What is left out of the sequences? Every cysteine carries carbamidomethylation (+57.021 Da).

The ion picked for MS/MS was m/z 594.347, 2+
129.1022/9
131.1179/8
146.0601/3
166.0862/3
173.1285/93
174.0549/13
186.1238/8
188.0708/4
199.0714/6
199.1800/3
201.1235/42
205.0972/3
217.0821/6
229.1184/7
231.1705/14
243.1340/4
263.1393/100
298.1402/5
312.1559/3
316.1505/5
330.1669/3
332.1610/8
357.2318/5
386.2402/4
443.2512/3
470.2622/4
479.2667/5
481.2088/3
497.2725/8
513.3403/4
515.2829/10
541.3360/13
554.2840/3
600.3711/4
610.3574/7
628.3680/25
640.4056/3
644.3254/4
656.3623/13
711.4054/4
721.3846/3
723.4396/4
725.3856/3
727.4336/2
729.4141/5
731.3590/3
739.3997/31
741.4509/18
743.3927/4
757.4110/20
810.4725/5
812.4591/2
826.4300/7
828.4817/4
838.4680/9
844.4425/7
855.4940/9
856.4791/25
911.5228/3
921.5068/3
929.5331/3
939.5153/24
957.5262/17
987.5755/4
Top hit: TVGKELIDTVL
Assignment confidence: almost certain
Modified residues: none; Molecular formula: C53H94N12O18; Theoretical neutral mass: 1186.6809 Da; Matched intensity: 55%; Bonds covered: 7 of 10; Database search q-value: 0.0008; Precursor neutral mass: 1186.679 Da; Stretches of unproven order: T1-V2, G3-K4, V10-L11
Peak assignments: 231.17 = y2 | 987.58 = y9 | 201.12 = b2 | 386.24 = b4 | 515.28 = b5 | 628.37 = b6 | 741.45 = b7 | 856.48 = b8 | 957.53 = b9 | 479.27 = b9^2 | 497.27 = b5-H2O | 610.36 = b6-H2O | 723.44 = b7-H2O | 838.47 = b8-H2O | 939.52 = b9-H2O | 470.26 = b9-H2O^2 | 173.13 = a2 | 600.37 = a6 | 828.48 = a8 | 929.53 = a9 | 186.12 = internal-GK | 199.07 = internal-DT-H2O | 217.08 = internal-DT | 229.12 = internal-ID | 243.13 = internal-EL | 298.14 = internal-DTV-H2O | 312.16 = internal-IDT-H2O | 316.15 = internal-DTV | 330.17 = internal-IDT | 443.25 = internal-LIDT

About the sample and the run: Organism(s): Caenorhabditis elegans. The sample: strain: syp-4::ha(ie29); gfp::cosa-1(meIs8); genotype: HA-tagged SYP-4, GFP-tagged COSA-1; material: meiotic nuclei from germline; time: young adult (48 hours after L1); medium: peptone-enriched nematode growth medium with E. coli OP50; treatment: bait: anti-HA antibody (SYP-4::HA); extract: anti-HA immunoprecipitation, in-gel digestion. Cleaved with chymotrypsin.